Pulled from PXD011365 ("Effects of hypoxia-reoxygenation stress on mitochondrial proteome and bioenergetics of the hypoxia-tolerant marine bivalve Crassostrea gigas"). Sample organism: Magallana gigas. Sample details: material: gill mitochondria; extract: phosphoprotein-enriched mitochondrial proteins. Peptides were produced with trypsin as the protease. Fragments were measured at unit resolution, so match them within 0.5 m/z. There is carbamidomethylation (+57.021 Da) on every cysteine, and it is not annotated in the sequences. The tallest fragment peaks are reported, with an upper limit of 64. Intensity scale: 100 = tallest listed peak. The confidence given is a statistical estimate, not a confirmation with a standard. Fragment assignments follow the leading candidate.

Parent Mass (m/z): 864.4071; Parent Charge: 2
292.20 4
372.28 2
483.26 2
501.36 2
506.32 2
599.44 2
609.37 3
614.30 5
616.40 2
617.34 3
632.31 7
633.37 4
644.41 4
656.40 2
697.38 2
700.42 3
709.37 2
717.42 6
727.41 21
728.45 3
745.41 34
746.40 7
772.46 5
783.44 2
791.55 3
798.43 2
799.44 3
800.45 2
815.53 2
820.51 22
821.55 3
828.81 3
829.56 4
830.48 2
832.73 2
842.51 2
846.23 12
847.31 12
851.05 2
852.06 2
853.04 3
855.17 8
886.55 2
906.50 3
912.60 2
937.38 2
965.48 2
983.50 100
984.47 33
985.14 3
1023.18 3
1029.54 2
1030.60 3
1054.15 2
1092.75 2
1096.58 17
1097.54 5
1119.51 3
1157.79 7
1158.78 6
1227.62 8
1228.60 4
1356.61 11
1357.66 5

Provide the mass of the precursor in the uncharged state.
In daltons, 1726.800, from (m/z − 1.00728) × 2.

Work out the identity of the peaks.
372.28 [b5], 483.26 [b6-H2O], 609.37 [y4], 632.31 [b7], 633.37 [b7 isotope], 717.42 [a8], 727.41 [b8-H2O], 745.41 [b8], 746.40 [b8 isotope], 772.46 [y5], 842.51 [b9], 855.17 [precursor-H2O++], 886.55 [y6], 965.48 [y7-H2O], 983.50 [y7], 984.47 [y7 isotope], 1096.58 [y8], 1097.54 [y8 isotope], 1119.51 [b11], 1227.62 [y9], 1228.60 [y9 isotope], 1356.61 [y10], 1357.66 [y10 isotope]

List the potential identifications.
GASGVEMIPNYEFWK - 0.99

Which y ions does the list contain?
y4, y5, y6, y7, y8, y9 and y10.

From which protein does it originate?
MRH domain-containing protein (A0A8W8MTF9), residues 196 to 210 (not unique: other genes encoding it, 1).